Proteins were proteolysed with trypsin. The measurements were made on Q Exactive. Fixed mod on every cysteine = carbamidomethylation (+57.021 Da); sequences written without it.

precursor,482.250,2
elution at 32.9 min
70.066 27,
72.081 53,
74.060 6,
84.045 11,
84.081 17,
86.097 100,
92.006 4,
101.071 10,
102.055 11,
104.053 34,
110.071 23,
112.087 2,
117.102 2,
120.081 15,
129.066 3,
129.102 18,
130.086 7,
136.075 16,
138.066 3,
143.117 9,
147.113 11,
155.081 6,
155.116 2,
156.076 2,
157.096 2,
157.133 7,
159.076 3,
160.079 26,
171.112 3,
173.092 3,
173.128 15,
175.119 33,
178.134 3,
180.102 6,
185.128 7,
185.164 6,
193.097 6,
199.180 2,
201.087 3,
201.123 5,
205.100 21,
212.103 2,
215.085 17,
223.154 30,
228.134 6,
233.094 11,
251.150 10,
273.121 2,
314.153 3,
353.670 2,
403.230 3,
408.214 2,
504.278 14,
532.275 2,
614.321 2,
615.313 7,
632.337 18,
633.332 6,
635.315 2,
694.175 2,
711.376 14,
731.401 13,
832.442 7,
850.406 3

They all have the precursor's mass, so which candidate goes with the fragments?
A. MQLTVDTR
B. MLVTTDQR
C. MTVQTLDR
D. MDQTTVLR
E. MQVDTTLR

MTVQTLDR, option C. Counting the matched b and y ions gives 2 for A, 2 for B, 7 for C, 2 for D and 2 for E.

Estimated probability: 99%
Fragment ions:
ion	m/z
V immonium	72.081
T immonium	74.060
Q-NH3 immonium	84.045
L/I immonium	86.097
Q immonium	101.071
M immonium	104.053
R-NH3 immonium	112.087
int(TV-CO)	173.128
y1	175.119
int(TV)	201.123
a2	205.100
b2-H2O	215.085
int(VQ)	228.134
b2	233.094
y2-NH3	273.121
b3-H2O	314.153
y3	403.230
y7-NH3++	408.214
y4	504.278
y5-H2O	614.321
y5-NH3	615.313
y5	632.337
y6	731.401
y7	832.442